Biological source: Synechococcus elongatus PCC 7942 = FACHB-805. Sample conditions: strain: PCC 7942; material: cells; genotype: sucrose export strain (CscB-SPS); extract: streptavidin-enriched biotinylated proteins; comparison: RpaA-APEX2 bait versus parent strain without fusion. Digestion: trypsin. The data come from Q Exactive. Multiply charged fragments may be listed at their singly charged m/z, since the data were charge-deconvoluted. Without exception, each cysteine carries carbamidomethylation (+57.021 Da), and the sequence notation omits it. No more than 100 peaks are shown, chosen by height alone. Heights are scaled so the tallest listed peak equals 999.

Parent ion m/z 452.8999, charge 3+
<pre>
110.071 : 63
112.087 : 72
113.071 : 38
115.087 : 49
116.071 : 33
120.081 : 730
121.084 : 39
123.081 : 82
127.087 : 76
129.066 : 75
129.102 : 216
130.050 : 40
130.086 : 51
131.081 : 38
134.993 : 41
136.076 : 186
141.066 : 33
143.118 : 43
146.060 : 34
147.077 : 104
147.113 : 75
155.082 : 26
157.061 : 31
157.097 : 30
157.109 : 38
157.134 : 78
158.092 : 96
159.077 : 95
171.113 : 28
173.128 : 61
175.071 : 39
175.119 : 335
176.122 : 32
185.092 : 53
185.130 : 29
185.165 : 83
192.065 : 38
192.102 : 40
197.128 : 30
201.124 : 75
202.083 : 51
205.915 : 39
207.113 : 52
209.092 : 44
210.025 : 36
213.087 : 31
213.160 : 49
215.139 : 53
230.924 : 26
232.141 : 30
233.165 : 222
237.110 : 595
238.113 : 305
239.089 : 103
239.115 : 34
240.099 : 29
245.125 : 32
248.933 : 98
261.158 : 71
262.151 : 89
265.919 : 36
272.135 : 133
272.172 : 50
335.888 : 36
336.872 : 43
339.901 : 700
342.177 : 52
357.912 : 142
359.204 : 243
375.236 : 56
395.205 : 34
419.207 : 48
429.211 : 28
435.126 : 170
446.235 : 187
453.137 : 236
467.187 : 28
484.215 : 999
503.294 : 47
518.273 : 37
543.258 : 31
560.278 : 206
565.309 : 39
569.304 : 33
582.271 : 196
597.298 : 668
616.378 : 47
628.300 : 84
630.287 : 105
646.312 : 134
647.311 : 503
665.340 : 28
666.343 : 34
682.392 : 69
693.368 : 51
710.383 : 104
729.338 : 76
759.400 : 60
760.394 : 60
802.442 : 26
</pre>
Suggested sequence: RDPDLLSNSPSR (near certain, 99%)
Mods: none
Formula: C55H93N19O21
Error: -1.1 ppm
Intensity explained: 37%
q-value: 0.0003
Labelled peaks:
- y1, 175.119
- y2, 262.151
- y3, 359.204
- y4, 446.235
- y5, 560.278
- y6, 647.311
- y7, 760.394
- b2, 272.135
- b4, 484.215
- b5, 597.298
- b6, 710.383
- y1-H2O, 157.109
- y1-NH3, 158.092
- y2-NH3, 245.125
- y3-NH3, 342.177
- y4-NH3, 429.211
- y6-NH3, 630.287
- b4-NH3, 467.187
- a5, 569.304
- a6, 682.392
- imm R-NH3, 112.087
- y1 isotope, 176.122